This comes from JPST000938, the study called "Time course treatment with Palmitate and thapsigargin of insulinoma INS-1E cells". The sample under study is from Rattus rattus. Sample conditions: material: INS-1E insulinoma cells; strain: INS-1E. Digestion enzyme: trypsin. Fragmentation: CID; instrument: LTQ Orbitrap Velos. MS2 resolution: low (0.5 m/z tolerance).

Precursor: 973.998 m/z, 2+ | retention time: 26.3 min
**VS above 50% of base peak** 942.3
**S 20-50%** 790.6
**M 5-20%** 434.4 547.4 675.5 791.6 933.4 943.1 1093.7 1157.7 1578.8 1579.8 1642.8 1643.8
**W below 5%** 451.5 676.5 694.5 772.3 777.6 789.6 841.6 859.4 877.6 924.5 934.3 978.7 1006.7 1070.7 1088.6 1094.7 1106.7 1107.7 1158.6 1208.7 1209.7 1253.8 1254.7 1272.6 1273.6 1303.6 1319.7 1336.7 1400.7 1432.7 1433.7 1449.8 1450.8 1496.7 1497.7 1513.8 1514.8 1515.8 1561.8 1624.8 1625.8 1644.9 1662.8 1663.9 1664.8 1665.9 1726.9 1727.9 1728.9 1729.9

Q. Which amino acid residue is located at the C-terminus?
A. K (lysine).

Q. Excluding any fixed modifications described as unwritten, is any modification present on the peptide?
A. Yes. To be listed: an iTRAQ 8-plex tag on the N-terminus, oxidation on M8 and an iTRAQ 8-plex tag on K11.

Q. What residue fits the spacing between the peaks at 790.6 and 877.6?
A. The gap amounts to 87.0; the matching residue is serine (S) at residue mass 87.0.

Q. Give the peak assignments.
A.
y1+ +K(+304.21) 451.5
y3+ +NE 694.5
y7+ 1157.7
y8+ +D 1272.6
y10+ +LQ 1513.8
b1+ +(+304.21)-E 434.4
b2+ +L 547.4
b3+ +Q 675.5
b4+ +D 790.6
b5+ +S 877.6
b7+ +TQ 1106.7
b10+ +M(+15.99)NE 1496.7
y8-H2O+ 1254.7
b7-H2O+ 1088.6
b4+ M+1 791.6
b7+ M+1 1107.7
y7+ M+1 1158.6
y8+ M+1 1273.6
b10+ M+1 1497.7
y10+ M+1 1514.8

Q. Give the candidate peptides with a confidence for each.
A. {"(+304.21)-ELQDSTQM(+15.99)NEK(+304.21)": "99%"}

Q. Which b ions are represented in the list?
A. b1, b2, b3, b4, b5, b7 and b10.

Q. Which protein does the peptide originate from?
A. Cullin 2 (Cul2, D4A0H4, Rattus norvegicus), residues 598 to 608; number of other genes with the same peptide: 1.

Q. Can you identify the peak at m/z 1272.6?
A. The peak at m/z 1272.6 is the ion y8+, which here means the last 8 residues (DSTQMNEK), charge 1+.

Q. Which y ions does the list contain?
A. y1, y3, y7, y8 and y10.